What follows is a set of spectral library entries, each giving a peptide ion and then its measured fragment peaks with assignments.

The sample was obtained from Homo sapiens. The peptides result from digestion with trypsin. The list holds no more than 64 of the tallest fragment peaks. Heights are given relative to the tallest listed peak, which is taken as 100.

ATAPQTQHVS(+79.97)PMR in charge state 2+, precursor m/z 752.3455
• Peak: 403.213 / 3 (y3)
• Peak: 570.213 / 2 (y4)
• Peak: 570.296 / 1
• Peak: 669.277 / 1 (y5)
• Peak: 694.348 / 2
• Peak: 806.337 / 2 (y6)
• Peak: 835.408 / 2 (b8)
• Peak: 934.474 / 1 (b9)
• Peak: 1003.497 / 2 (b10-H3PO4)
• Peak: 1035.445 / 2 (y8)
• Peak: 1162.581 / 10 (y10-H3PO4)
• Peak: 1233.616 / 4 (y11-H3PO4)
• Peak: 1260.558 / 22 (y10)
• Peak: 1331.596 / 8 (y11)
• Peak: 1387.687 / 3
• Peak: 1405.704 / 30
• Peak: 1423.714 / 1
• Peak: 1432.642 / 1 (y12)
• Peak: 1485.666 / 8
• Peak: 1503.680 / 100 (parent)
• Peak: 1503.746 / 3
• Peak: 1506.689 / 3
Est. probability: 0.99